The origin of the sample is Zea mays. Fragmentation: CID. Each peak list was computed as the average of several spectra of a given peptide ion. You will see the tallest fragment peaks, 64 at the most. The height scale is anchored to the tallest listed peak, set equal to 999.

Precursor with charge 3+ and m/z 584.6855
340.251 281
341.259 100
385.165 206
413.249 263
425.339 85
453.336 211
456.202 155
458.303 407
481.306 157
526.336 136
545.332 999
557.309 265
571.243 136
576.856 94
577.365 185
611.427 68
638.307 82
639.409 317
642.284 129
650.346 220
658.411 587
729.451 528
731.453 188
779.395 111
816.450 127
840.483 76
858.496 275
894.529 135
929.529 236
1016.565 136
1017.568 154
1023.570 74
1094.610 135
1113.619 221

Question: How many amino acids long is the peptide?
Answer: 16 residues in total.

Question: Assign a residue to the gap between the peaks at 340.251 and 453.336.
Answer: Gap of 113.085 observed, consistent with residue mass 113.084 for leucine or isoleucine (L/I).

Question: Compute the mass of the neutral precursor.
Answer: 1751.035 Da = 3 × (m/z − 1.00728).

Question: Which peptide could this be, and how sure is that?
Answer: LLLIWPSAEALSVALR
Estimated probability: 99%

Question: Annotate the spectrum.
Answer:
340.25 b3
341.26 b3 13C
385.17 int. PSAE
413.25 int. LIW
425.34 a4
453.34 b4
456.20 int. PSAEA
458.30 y4
526.34 int. LLIW
545.33 y5
557.31 y11^2+
611.43 a5
639.41 b5
650.35 y12^2+
658.41 y6
729.45 y7
840.48 y8-H2O
858.50 y8
894.53 b8
929.53 y9
1016.57 y10
1017.57 y10 13C
1023.57 b9
1094.61 b10
1113.62 y11